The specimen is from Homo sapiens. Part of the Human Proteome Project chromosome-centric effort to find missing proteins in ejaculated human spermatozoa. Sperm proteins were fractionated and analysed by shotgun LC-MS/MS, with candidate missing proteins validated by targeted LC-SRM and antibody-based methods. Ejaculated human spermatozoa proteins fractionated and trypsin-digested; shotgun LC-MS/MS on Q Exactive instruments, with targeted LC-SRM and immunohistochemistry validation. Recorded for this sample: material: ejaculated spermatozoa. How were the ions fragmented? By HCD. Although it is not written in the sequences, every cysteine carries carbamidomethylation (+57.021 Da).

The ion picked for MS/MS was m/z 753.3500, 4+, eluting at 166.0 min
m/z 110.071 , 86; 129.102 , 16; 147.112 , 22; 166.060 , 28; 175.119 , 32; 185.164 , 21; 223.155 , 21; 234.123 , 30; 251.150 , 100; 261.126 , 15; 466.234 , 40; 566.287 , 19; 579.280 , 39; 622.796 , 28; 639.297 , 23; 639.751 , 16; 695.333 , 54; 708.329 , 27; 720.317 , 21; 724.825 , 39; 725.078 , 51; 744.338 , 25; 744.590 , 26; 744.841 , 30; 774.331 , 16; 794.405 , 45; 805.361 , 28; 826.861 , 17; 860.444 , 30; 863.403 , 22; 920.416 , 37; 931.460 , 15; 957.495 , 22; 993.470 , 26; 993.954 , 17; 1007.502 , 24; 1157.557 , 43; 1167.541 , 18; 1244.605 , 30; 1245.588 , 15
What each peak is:
m/z 175.12: y1
m/z 566.29: y4
m/z 695.33: y5
m/z 794.41: y6
m/z 931.46: y7
m/z 466.23: y7(2+)
m/z 1157.56: y9
m/z 579.28: y9(2+)
m/z 622.80: y10(2+)
m/z 993.47: y17(2+)
m/z 708.33: y18(3+)
m/z 920.42: y24(3+)
m/z 724.83: y25(4+)
m/z 251.15: b2
m/z 826.86: b15(2+)
m/z 223.16: a2
m/z 110.07: Imm-H
m/z 725.08: y25(4+) M+1
Peptide: LHGQEQGHHGQEEQGLSPEHVEVYER selected as M+1
Assignment confidence: 0.85
Formula: C127H189N41O45
Monoisotopic mass: 3008.3761 Da
Bond coverage: 12 of 25
Residues the ladder does not order: G3-H8, G10-G15, P18-E19, V23-E25